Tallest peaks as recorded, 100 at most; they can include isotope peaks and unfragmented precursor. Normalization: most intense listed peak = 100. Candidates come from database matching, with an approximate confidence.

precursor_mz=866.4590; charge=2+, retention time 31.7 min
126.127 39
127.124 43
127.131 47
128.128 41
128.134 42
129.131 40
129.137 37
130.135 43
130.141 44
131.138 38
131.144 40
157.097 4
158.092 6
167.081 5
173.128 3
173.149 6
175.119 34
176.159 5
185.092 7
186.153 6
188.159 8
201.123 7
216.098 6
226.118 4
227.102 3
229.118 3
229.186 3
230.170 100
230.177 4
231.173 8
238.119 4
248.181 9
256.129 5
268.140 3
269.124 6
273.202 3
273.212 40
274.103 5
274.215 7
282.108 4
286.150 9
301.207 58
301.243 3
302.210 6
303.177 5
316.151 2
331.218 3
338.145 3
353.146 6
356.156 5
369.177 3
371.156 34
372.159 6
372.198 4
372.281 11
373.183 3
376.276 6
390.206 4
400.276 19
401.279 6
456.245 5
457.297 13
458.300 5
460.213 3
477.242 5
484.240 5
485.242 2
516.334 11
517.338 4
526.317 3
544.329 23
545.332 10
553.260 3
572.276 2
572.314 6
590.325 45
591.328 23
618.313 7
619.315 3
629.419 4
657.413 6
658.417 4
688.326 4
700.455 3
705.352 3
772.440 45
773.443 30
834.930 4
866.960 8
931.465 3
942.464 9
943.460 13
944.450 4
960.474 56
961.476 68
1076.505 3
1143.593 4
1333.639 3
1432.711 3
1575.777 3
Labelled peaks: 230.17 = tag ion; 961.48 = y9 M+1; 301.21 = b1; 960.47 = y9; 127.13 = reporter ion; 590.33 = y5; 772.44 = b6; 130.14 = reporter ion; 130.14 = reporter ion; 127.12 = reporter ion; 128.13 = reporter ion; 128.13 = reporter ion; 129.13 = reporter ion; 131.14 = reporter ion; 273.21 = a1; 126.13 = reporter ion; 131.14 = reporter ion; 129.14 = reporter ion; 371.16 = internal-DPSA; 175.12 = y1; 773.44 = b6 M+1; 591.33 = y5 M+1; 544.33 = b4; 400.28 = b2; 457.30 = b3; 372.28 = a2; 516.33 = a4; 545.33 = b4 M+1; 942.46 = y9-H2O; 286.15 = y2-NH3; 231.17 = tag ion M+1; 274.22 = a1 M+1; 185.09 = internal-PS; 201.12 = internal-SL; 158.09 = y1-NH3; 657.41 = b5; 401.28 = b2 M+1; 572.31 = y5-H2O; 216.10 = internal-SQ; 302.21 = b1 M+1; 372.16 = internal-DPSA M+1; 477.24 = y4; 303.18 = y2; 167.08 = internal-PS-H2O; 256.13 = internal-PSA; 274.10 = internal-SAD; 484.24 = internal-PSADL; 458.30 = b3 M+1; 629.42 = a5; 238.12 = internal-PSA-H2O; 517.34 = a4 M+1; 157.10 = internal-VG; 372.20 = y3-H2O; 658.42 = b5 M+1; 688.33 = y6-NH3; 390.21 = y3; 373.18 = y3-NH3; 526.32 = b4-H2O; 460.21 = y4-NH3; 229.12 = internal-LD; 173.13 = internal-SL-CO; 705.35 = y6; 316.15 = internal-SLD; 485.24 = internal-PSADL M+1
Call: (+229.16)-AVGSLDPSADLSSQR
Confidence: almost certain
Also possible: none
Taxon: Rattus norvegicus

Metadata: Sample organism: Rattus norvegicus. The sample: material: whole brain. The digestion used trypsin. Data were collected with HCD fragmentation on Orbitrap Fusion.